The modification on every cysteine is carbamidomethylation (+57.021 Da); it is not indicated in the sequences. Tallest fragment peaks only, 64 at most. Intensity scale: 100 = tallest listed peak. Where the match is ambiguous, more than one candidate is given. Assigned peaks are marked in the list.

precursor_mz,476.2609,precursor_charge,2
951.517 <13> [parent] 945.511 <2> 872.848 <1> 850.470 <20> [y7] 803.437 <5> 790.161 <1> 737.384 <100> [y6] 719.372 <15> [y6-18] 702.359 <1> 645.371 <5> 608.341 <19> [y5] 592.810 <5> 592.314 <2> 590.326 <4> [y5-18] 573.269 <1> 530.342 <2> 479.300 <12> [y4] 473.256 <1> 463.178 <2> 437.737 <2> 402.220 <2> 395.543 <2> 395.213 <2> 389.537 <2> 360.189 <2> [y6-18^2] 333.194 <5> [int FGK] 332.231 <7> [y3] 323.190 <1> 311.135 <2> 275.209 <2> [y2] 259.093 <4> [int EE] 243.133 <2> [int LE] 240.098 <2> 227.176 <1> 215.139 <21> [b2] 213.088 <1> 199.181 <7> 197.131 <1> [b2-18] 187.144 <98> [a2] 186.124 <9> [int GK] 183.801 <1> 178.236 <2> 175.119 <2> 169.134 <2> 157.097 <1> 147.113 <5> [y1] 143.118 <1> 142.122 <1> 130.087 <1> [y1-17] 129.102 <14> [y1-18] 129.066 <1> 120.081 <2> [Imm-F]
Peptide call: TLEEFGKK (99%)
Calculated mass: 950.5073 Da
Intensity explained: 84%
Bonds covered: 7 of 7
Organism: Trichoplusia ni
Precursor neutral mass: 950.507 Da
Order not shown by the fragments: none

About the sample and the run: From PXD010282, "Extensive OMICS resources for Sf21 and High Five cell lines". The study covers Spodoptera frugiperda and Trichoplusia ni. Sample conditions: strain: High Five; material: cells; extract: tryptic peptides, high pH reversed-phase prefractionated; method: MaxQuant Andromeda peak list, HCD FTMS. Digestion enzyme: trypsin. The peak lists were processed by MaxQuant, which moves fragments of known charge to their 1+ m/z.